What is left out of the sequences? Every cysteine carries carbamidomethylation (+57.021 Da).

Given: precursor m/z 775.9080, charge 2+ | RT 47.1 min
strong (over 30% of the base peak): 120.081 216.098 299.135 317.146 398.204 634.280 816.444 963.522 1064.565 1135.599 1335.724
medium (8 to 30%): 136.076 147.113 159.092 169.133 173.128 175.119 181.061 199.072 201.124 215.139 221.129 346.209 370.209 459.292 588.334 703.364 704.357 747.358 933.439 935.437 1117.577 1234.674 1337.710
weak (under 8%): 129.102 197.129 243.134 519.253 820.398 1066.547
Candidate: SQTVATFLDELAQK
Estimated probability: 99%
Precursor mass error: +1.7 ppm
Matched intensity: 75%
Protein match: Thimet oligopeptidase (THOP1, P52888)
Taxon: Homo sapiens
Residues whose order the peaks leave open: S1-Q2, A12-Q13
Marked peaks: 120.08 F immonium, 129.10 y1-H2O, 147.11 y1, 173.13 int. TV-CO, 199.07 b2-NH3, 201.12 int. TV, 215.14 int. EL-CO, 216.10 b2, 243.13 int. EL, 299.14 b3-H2O, 317.15 b3, 346.21 y3, 398.20 b4-H2O, 459.29 y4, 588.33 y5, 703.36 y6, 816.44 y7, 963.52 y8, 1064.57 y9, 1117.58 y10-H2O, 1135.60 y10, 1234.67 y11, 1335.72 y12

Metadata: The biological source of the sample is Homo sapiens. The sample: run type: fraction series; strain: Hep3B; material: cells; health: hepatocellular carcinoma; method: Q Exactive, data-dependent LC-MS/MS; fraction: fraction 10. Ion dissociation was performed by HCD.